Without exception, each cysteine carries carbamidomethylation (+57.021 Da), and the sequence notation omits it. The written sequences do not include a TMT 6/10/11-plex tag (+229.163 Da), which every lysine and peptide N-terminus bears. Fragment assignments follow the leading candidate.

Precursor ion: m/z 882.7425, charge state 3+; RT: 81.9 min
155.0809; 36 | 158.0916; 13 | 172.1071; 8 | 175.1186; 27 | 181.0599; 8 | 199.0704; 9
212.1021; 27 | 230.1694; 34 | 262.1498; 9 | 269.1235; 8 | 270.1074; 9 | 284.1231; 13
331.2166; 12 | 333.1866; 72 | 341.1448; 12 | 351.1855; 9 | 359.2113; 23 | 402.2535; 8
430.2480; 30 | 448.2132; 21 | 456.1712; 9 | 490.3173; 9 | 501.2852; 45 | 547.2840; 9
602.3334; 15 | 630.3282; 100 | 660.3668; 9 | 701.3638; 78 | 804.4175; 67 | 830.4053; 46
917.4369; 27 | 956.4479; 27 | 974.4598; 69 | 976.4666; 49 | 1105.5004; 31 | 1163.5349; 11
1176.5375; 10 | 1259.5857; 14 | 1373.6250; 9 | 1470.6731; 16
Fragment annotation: 630.3282 = b_4; 701.3638 = b_5; 333.1866 = y_3; 974.4598 = b_8; 804.4175 = y_8; 976.4666 = y_10; 830.4053 = b_6; 501.2852 = b_3; 155.0809 = PG internal; 230.1694 = cleaved tag; 1105.5004 = b_9; 430.2480 = b_2; 175.1186 = y_1; 917.4369 = b_7; 212.1021 = PGG internal; 956.4479 = b_8-H2O; 359.2113 = b_1; 448.2132 = y_4; 1470.6731 = y_16; 602.3334 = a_4; 1259.5857 = y_13; 158.0916 = y_1-NH3; 284.1231 = PGE internal; 331.2166 = a_1; 341.1448 = GPGE internal; 1176.5375 = b_10; 456.1712 = PGEGD internal; 1373.6250 = y_15; 262.1498 = y_2; 660.3668 = y_6; 547.2840 = y_5; 402.2535 = a_2; 269.1235 = GGPG internal
Candidate sequences:
  EAAEAESGMAPGGPGEGDGSLVN[Deamidated]ASR [0.99]
Molecular formula: C104[13C]4H173N30[15N]O44S
Calculated monoisotopic mass: 2645.2078 Da
Precursor error: -0.8 ppm
Share of listed intensity explained: 94%
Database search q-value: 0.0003
Precursor neutral mass: 2645.206 Da
Residues whose order the peaks leave open: P14-E16, G17-D18, G19-S20

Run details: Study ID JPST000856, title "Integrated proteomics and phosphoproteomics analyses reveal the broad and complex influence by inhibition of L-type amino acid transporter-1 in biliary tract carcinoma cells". The sample comes from Homo sapiens. Experimental condition: strain: KKU-213; material: biliary tract cancer cells; extract: whole proteome. Cleavage enzyme: trypsin. Spectrometer: Q Exactive.